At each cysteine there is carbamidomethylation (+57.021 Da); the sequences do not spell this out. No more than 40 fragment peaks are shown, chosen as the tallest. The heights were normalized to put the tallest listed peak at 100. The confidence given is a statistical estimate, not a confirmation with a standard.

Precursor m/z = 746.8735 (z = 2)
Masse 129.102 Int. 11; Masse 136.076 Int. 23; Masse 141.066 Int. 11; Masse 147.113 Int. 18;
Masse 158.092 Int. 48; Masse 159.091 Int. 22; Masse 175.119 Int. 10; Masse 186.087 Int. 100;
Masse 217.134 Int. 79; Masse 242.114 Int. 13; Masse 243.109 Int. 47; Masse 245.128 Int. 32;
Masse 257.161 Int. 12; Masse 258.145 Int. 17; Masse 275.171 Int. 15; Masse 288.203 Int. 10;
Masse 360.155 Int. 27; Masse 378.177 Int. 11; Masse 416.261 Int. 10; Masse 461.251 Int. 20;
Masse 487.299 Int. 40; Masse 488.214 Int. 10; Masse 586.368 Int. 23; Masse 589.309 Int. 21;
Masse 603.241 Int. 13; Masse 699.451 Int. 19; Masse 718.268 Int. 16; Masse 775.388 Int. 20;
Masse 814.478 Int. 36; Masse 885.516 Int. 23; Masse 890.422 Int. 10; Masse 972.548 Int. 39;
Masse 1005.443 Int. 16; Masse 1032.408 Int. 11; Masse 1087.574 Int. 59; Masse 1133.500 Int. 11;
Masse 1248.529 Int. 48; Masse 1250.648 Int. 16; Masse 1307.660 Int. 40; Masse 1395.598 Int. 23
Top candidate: NAGYDSADLVAQLR (0.99)
Precursor error: +0.5 ppm
Bonds covered: 12 of 13
Identified fragments:
Imm-Y 136.076
a2 158.092
y1 175.119
b2 186.087
b3 243.109
y2 288.203
y3 416.261
y4 487.299
y5 586.368
y6 699.451
y7 814.478
y8 885.516
y9 972.548
y10 1087.574
y11 1250.648
y12 1307.660
Likely interfering peptide: PFDQDDWGAWQK, 2+, precursor 746.83. Ions: y1 147.113, b2 245.128, y2 275.171, b3 360.155, y3 461.251, b4 488.214, y5 589.309, b5 603.241, b6 718.268, y6 775.388, y7 890.422, y8 1005.443, b9 1032.408, y9 1133.500, y10 1248.529, y11 1395.598

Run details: The sample material stems from Homo sapiens. Sample conditions: material: cells; strain: 143B.TK- and its rho0 derivative (mixed); method: SILAC labelling, Q Exactive; silac mix: rho0 cells versus parental 143B.TK- cells. The fragments were produced by HCD.